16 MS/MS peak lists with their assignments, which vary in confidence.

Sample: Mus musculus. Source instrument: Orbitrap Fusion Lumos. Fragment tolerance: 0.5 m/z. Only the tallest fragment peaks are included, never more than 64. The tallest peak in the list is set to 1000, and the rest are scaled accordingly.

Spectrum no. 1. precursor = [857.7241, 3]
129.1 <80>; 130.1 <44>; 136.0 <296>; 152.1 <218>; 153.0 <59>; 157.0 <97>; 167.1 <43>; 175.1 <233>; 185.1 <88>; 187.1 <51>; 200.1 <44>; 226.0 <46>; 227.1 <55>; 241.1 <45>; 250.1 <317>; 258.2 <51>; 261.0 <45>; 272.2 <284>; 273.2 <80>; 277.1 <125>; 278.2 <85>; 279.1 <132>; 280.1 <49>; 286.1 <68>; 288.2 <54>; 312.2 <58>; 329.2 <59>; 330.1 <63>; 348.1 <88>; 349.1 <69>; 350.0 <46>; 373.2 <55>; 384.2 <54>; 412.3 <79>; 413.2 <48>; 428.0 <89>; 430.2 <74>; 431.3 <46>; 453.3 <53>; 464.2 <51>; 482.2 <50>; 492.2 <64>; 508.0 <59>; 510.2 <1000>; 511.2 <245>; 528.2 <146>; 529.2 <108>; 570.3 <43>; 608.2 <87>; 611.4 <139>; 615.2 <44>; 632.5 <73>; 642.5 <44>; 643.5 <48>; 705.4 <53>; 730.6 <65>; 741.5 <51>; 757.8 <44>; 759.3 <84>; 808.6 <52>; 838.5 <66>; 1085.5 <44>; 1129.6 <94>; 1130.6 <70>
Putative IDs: none found

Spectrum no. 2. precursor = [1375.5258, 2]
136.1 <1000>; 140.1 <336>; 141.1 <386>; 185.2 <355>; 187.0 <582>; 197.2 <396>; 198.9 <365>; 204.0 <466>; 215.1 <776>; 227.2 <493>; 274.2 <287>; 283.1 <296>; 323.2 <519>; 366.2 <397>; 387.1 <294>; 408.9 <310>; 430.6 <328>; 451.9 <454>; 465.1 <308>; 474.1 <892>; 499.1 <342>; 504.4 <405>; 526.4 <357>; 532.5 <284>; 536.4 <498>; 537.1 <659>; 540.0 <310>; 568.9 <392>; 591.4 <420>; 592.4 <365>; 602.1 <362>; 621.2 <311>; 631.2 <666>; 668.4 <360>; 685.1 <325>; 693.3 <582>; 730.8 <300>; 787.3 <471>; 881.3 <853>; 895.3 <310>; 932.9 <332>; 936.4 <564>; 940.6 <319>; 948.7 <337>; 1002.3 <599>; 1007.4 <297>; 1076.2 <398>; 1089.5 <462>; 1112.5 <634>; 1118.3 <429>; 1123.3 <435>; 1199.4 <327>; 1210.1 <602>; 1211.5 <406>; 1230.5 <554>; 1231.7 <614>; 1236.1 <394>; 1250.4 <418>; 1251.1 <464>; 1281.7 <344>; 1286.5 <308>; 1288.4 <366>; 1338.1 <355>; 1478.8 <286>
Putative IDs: no confident match

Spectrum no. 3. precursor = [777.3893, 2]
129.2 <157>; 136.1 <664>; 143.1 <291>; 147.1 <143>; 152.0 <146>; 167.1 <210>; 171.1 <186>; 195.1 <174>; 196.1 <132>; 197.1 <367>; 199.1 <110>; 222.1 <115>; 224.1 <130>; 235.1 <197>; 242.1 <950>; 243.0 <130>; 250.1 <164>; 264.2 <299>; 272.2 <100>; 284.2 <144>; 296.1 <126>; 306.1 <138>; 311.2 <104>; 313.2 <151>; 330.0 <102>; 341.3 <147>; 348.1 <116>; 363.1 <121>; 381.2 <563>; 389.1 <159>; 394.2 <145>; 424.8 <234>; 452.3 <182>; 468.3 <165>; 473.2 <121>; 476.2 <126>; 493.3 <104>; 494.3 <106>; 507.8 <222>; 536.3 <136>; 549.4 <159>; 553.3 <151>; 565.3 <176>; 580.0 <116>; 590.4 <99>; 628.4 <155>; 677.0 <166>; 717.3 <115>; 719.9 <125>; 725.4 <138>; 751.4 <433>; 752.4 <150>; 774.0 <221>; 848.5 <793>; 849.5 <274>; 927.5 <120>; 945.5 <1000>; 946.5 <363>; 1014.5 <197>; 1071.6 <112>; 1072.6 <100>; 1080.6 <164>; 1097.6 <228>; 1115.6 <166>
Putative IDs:
1) AAVVTS[Phospho]PPPTTAPHK 98%
Chemical formula: C66H109N18O23P | From protein: Alpha-adducin (Add1, Q9QYC0)
Peak identities:
- 147.1: y1
- 284.2: y2
- 381.2: y3
- 452.3: y4
- 553.3: y5
- 751.4: y7
- 848.5: y8
- 424.8: y8(2+)
- 945.5: y9
- 473.2: y9(2+)
- 143.1: b2
- 242.1: b3
- 341.3: b4
- 363.1: y3-18
- 536.3: y5-17
- 927.5: y9-18
- 1014.5: y10-98
- 1115.6: y11-98
- 224.1: b3-18
- 313.2: a4
- 752.4: y7 isotope
- 849.5: y8 isotope
- 946.5: y9 isotope

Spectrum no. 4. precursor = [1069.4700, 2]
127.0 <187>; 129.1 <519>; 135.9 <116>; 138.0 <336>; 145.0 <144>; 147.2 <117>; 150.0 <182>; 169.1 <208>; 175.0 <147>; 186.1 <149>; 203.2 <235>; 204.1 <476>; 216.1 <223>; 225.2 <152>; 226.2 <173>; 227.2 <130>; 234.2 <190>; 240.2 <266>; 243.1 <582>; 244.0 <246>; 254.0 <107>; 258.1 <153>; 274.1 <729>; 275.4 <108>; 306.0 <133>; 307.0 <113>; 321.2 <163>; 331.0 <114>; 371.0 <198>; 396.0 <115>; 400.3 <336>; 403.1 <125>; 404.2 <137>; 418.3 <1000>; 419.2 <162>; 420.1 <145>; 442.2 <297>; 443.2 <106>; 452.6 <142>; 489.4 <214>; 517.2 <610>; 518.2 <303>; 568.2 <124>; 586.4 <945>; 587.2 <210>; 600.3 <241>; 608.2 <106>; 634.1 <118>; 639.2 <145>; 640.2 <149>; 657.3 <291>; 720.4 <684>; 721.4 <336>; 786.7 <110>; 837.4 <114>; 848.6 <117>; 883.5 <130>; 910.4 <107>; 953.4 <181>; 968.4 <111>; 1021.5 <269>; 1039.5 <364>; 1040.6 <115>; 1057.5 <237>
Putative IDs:
1) SDAAPAASDS[Phospho]KPSSAEPAPSSK 45%
2) SDAAPAAS[Phospho]DSKPSSAEPAPSSK 30%
3) SDAAPAASDSKPSS[Phospho]AEPAPSSK 15%
4) SDAAPAASDSKPS[Phospho]SAEPAPSSK 10%
The peaks do not settle the modification site.
From protein: Brain acid soluble protein 1 (Basp1, Q91XV3)
Peak identities for the first candidate:
- 147.2: y1
- 234.2: y2
- 321.2: y3
- 418.3: y4
- 489.4: y5
- 586.4: y6
- 1057.5: y11
- 203.2: b2
- 274.1: b3
- 442.2: b5
- 953.4: b10
- 129.1: y1-18
- 216.1: y2-18
- 400.3: y4-18
- 175.0: a2
- 419.2: y4 isotope
- 443.2: b5 isotope
- 587.2: y6 isotope

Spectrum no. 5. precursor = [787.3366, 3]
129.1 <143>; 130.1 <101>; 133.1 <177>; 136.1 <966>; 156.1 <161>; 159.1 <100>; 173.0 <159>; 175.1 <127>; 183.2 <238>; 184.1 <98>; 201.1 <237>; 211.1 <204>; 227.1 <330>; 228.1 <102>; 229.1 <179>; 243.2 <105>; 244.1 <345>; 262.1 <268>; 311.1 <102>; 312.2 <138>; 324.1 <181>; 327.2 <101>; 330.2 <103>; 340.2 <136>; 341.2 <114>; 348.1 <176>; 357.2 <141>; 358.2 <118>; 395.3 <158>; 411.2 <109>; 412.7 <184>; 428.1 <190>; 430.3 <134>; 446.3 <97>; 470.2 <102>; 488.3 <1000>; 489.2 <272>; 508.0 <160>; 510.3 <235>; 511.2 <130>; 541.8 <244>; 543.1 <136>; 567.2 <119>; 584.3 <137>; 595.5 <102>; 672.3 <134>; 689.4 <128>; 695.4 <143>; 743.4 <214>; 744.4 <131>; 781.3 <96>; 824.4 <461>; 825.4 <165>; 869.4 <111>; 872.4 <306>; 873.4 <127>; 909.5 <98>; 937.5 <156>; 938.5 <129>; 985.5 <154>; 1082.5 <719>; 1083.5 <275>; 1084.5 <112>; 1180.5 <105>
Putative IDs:
1) DQPPEADGQELPLEAS[Phospho]DPESR 99%
Chemical formula: C94H147N26O43P | From protein: Calcium/calmodulin-dependent protein kinase kinase 2 (Camkk2, Q8C078)
Peak identities:
- 175.1: y1
- 262.1: y2
- 488.3: y4
- 244.1: b2
- 567.2: b5
- 672.3: y6-98
- 743.4: y7-98
- 872.4: y8-98
- 1082.5: y10-98
- 227.1: b2-17
- 324.1: b3-17
- 985.5: y9-98 or b18(2+)
- 1180.5: y10 or b11
- 489.2: y4 isotope
- 744.4: y7-98 isotope
- 873.4: y8-98 isotope

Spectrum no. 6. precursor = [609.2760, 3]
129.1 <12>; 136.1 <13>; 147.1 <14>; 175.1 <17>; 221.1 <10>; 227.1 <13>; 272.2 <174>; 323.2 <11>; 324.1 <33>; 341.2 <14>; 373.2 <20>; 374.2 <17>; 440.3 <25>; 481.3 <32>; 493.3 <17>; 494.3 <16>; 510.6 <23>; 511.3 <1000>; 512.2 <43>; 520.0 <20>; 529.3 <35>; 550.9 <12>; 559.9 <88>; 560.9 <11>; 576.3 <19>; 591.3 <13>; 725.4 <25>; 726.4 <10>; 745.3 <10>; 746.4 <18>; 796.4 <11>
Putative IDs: unassigned

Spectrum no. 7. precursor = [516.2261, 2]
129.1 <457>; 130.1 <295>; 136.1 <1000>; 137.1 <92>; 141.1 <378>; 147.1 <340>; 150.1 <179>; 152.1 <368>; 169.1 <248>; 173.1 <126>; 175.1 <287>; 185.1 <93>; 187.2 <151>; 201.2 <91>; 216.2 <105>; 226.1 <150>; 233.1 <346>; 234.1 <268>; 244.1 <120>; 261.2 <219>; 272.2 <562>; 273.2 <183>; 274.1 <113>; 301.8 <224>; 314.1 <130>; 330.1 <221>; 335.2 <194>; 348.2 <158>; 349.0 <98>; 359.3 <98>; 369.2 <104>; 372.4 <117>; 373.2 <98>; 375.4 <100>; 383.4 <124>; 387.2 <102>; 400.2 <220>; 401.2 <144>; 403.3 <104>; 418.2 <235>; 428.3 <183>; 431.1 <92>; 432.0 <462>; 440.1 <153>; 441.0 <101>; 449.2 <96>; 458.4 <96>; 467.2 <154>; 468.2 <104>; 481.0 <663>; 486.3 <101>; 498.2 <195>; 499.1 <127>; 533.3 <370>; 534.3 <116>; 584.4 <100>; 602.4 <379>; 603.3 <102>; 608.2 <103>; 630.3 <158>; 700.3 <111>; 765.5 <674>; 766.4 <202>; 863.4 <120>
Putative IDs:
1) APYS[Phospho]PTTSK 99%
Chemical formula: C42H67N10O18P | From protein: Deubiquitinating protein VCPIP1 (Vcpip1, Q8CDG3)
Peak identities:
- 147.1: y1
- 335.2: y3
- 533.3: y5
- 863.4: y7
- 481.0: y8(2+)
- 169.1: b2
- 129.1: y1-18
- 216.2: y2-18
- 602.4: y6-98
- 765.5: y7-98
- 314.1: b3-18
- 498.2: b5-98
- 141.1: a2
- 432.0: y8-98(2+) or y7(2+)
- 700.3: y6 or b7-98
- 467.2: precursor-98(2+)
- 136.1: immonium Y
- 534.3: y5 isotope
- 603.3: y6-98 isotope
- 766.4: y7-98 isotope

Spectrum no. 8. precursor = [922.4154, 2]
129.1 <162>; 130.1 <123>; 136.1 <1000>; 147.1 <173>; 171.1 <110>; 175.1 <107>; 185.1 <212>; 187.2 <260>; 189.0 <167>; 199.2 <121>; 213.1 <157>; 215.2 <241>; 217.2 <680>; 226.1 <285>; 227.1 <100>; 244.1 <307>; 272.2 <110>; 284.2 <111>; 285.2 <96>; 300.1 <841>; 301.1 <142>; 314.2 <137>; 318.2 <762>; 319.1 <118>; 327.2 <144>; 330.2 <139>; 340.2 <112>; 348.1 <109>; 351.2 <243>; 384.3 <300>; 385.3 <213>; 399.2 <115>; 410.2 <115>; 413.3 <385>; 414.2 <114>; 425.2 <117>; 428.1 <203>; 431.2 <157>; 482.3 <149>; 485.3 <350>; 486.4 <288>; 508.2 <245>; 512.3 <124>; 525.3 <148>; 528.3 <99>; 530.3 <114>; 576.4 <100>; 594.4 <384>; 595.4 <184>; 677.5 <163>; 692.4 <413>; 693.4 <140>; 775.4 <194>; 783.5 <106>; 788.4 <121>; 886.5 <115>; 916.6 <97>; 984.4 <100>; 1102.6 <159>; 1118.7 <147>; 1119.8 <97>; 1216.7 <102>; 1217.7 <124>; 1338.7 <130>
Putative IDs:
1) SETLVNAQQT[Phospho]PLGT[Phospho]PK 99%
Chemical formula: C72H124N20O32P2 | From protein: Paralemmin-1 (Palm, Q9Z0P4)
Peak identities:
- 147.1: y1
- 244.1: y2
- 425.2: y3
- 482.3: y4
- 692.4: y6
- 217.2: b2
- 318.2: b3
- 431.2: b4
- 530.3: b5
- 129.1: y1-18
- 226.1: y2-18
- 327.2: y3-98
- 384.3: y4-98
- 594.4: y6-98
- 775.4: y7-98
- 984.4: y8-17
- 1102.6: y10-98
- 1216.7: y11-98
- 199.2: b2-18
- 300.1: b3-18
- 413.3: b4-18
- 512.3: b5-18
- 189.0: a2
- 414.2: b4-18 isotope
- 693.4: y6 isotope

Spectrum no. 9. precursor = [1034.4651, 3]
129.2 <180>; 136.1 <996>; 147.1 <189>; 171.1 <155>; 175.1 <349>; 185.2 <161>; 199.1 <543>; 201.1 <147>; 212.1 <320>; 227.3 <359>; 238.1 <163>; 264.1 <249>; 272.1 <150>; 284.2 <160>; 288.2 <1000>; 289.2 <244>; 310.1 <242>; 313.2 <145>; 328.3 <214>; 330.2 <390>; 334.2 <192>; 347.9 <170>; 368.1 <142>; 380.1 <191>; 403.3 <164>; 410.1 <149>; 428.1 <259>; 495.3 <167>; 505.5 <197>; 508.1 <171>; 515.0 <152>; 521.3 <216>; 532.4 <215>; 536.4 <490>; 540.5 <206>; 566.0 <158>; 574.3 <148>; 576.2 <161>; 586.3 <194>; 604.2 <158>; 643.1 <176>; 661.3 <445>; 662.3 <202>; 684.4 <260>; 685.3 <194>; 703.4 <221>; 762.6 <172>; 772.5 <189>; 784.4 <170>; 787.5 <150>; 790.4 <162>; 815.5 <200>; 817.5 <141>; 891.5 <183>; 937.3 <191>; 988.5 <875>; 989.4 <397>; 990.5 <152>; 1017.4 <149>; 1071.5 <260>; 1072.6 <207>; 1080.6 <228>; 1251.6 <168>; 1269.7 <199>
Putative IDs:
1) LLTPNPGYGTQVGTS[Phospho]PAPTT[Phospho]PTEEEDLR 50%
2) LLTPNPGYGT[Phospho]QVGTSPAPTT[Phospho]PTEEEDLR 10%
3) LLTPNPGYGTQVGT[Phospho]SPAPTT[Phospho]PTEEEDLR 10%
4) LLT[Phospho]PNPGYGTQVGTSPAPTT[Phospho]PTEEEDLR 10%
5) something unlisted 20%
The peaks do not settle the modification site.
Peak identities for the first candidate:
- 175.1: y1
- 288.2: y2
- 403.3: y3
- 532.4: y4
- 661.3: y5
- 790.4: y6
- 891.5: y7
- 988.5: y8
- 684.4: y11(2+)
- 227.3: b2
- 328.3: b3
- 1071.5: y9-98
- 536.4: y9-98(2+)
- 1269.7: y11-98
- 521.3: b5-18
- 199.1: a2
- 136.1: immonium Y
- 662.3: y5 isotope
- 989.4: y8 isotope
- 1072.6: y9-98 isotope

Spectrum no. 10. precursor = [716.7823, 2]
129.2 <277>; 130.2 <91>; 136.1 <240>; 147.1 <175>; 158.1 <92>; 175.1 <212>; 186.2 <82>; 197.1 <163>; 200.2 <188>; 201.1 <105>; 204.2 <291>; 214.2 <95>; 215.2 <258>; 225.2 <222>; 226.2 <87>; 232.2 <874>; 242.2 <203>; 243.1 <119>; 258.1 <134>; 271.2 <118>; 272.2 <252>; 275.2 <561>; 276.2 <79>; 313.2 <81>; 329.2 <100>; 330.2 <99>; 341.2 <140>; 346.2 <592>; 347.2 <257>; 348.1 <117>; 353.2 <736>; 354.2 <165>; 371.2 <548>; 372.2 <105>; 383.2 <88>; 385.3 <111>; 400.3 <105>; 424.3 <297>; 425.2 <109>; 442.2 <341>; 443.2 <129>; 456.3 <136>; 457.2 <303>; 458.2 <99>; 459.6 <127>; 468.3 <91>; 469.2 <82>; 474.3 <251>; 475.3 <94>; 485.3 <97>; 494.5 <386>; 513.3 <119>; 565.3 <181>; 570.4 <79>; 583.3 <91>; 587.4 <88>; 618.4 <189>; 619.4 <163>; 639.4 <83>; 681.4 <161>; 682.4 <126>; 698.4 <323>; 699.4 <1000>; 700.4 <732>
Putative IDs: unassigned

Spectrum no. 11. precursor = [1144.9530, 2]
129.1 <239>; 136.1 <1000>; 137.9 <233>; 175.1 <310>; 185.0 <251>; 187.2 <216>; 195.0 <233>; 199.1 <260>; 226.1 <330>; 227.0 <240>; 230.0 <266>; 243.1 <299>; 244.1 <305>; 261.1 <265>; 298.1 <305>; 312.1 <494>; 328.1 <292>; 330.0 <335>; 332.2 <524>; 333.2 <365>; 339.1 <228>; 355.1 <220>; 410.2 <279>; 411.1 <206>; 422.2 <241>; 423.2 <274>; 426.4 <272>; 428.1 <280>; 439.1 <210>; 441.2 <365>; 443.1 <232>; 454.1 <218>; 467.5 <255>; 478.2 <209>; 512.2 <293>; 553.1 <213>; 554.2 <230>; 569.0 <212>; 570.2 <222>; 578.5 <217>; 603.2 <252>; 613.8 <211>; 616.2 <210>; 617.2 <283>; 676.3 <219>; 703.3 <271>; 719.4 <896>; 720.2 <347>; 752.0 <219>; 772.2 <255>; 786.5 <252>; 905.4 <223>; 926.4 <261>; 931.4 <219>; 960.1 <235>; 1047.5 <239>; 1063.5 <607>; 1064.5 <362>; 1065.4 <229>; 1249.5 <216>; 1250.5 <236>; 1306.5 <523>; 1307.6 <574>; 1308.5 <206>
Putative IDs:
1) LESEEDS[Phospho]IGWGTADCGPEASR 85%
2) LES[Phospho]EEDSIGWGTADCGPEASR 15%
The peaks do not settle the modification site.
Chemical formula: C90H138N25O41PS | From protein: Mitogen-activated protein kinase kinase kinase 4 (Map3k4, O08648)
Peak identities for the first candidate:
- 175.1: y1
- 333.2: y3
- 616.2: y6
- 719.4: y7
- 905.4: y9
- 1063.5: y11
- 1249.5: y12
- 1306.5: y13
- 243.1: b2
- 330.0: b3
- 703.3: b6
- 244.1: y2-18
- 931.4: y18-98(2+)
- 441.2: b4-18
- 570.2: b5-18
- 772.2: b7-98
- 720.2: y7 isotope
- 1064.5: y11 isotope

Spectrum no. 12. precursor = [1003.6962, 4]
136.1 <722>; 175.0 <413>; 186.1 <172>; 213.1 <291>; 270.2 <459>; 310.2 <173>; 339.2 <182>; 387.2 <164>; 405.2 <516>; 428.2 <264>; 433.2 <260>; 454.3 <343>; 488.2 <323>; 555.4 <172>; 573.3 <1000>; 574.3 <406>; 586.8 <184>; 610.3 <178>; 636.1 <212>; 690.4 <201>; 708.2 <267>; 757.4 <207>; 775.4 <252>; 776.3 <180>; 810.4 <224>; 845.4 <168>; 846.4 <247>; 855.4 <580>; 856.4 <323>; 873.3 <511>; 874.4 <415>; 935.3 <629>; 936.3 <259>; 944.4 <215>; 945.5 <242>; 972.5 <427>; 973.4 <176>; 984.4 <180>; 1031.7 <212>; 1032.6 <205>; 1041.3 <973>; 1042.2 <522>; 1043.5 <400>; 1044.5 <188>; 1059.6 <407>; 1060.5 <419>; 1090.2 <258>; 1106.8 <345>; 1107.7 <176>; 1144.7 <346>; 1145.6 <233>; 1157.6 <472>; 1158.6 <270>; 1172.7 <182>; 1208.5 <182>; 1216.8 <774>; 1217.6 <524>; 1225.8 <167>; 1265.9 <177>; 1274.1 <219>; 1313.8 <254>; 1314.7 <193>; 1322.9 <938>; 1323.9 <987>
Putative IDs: none found

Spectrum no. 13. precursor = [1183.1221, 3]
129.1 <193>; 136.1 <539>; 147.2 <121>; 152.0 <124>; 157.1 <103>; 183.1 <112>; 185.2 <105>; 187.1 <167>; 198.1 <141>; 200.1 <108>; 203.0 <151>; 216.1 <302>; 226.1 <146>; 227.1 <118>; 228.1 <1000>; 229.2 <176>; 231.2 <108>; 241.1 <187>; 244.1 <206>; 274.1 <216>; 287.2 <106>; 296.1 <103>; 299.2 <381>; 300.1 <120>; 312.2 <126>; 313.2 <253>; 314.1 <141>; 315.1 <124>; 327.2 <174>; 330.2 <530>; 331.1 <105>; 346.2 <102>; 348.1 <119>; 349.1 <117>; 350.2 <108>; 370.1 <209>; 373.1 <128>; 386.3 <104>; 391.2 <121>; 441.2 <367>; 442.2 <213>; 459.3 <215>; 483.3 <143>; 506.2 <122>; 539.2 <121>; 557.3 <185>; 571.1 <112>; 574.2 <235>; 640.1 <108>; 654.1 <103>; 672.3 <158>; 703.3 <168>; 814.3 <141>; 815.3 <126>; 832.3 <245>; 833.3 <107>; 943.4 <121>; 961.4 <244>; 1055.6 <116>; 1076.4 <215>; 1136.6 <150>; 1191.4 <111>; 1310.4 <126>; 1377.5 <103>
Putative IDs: none found

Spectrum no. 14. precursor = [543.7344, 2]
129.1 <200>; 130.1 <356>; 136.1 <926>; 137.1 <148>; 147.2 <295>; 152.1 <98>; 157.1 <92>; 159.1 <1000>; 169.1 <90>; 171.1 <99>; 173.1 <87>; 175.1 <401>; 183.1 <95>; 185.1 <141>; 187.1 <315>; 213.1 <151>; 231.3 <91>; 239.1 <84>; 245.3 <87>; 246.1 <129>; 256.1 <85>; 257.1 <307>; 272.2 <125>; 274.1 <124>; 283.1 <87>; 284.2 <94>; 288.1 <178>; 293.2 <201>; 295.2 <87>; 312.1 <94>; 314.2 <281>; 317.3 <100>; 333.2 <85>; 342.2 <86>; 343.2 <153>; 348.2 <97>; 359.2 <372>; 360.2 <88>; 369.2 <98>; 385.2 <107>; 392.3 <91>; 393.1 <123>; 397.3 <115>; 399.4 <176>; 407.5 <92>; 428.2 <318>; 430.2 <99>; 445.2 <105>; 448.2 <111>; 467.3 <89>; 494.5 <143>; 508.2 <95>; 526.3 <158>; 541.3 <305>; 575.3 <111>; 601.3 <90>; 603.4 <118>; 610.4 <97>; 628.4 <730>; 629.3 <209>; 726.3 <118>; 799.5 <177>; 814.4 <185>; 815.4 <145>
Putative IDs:
1) SSWSLS[Phospho]PSR 99%
Chemical formula: C43H68N13O18P | From protein: CLK4-associating serine/arginine rich protein (Clasrp, Q8CFC7)
Peak identities:
- 359.2: y3
- 526.3: y4
- 726.3: y6
- 448.2: b4
- 342.2: y3-17
- 428.2: y4-98
- 541.3: y5-98
- 628.4: y6-98
- 343.2: b3-18
- 430.2: b4-18
- 147.2: a2
- 333.2: a3
- 157.1: b2-18 or y1-18
- 175.1: y1 or b2
- 814.4: b8-98 or y7-98
- 159.1: immonium W
- 360.2: y3 isotope
- 629.3: y6-98 isotope

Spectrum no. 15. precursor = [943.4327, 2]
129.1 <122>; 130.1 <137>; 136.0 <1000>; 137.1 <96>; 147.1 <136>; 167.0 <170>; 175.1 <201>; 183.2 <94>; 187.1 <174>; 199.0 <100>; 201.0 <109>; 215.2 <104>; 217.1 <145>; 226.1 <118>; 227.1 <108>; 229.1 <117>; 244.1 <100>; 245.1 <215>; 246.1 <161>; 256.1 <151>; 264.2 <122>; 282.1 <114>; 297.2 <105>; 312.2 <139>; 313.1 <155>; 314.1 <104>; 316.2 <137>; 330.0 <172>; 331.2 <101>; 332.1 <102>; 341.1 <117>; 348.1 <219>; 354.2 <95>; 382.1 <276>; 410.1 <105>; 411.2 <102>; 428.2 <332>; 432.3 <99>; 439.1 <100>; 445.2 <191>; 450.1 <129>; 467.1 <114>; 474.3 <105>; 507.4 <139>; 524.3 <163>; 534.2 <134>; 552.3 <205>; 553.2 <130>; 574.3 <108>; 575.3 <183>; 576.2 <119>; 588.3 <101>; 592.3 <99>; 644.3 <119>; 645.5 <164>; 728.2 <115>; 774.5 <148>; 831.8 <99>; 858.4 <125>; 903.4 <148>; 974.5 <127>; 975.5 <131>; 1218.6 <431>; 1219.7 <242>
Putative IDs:
1) GSS[Phospho]GEGLPFAEEGNLTIK 50%
2) GS[Phospho]SGEGLPFAEEGNLTIK 35%
The peaks do not settle the modification site.
From protein: Caskin-2 (Caskin2, Q8VHK1)
Peak identities for the first candidate:
- 147.1: y1
- 474.3: y4
- 588.3: y5
- 645.5: y6
- 774.5: y7
- 903.4: y8
- 974.5: y9
- 1218.6: y11
- 312.2: b3
- 129.1: y1-18
- 130.1: y1-17
- 341.1: a4
- 1219.7: y11 isotope

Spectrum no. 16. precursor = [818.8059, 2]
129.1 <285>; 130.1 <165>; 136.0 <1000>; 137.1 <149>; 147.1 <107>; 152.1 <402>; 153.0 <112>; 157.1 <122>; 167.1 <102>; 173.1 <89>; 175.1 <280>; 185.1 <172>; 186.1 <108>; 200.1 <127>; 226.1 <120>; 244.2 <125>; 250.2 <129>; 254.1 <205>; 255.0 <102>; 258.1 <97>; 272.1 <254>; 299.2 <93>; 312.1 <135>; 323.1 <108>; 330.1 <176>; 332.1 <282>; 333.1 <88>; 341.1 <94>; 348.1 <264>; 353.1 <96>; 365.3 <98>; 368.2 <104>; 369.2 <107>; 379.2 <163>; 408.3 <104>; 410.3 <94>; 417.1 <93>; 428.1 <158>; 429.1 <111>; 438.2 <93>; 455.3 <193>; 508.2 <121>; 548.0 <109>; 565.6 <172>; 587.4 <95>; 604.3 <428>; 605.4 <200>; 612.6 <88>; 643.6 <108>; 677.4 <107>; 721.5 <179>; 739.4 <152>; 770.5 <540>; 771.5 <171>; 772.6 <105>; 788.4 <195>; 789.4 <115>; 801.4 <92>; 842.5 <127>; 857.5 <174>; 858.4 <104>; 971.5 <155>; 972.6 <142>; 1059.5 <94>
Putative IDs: unassigned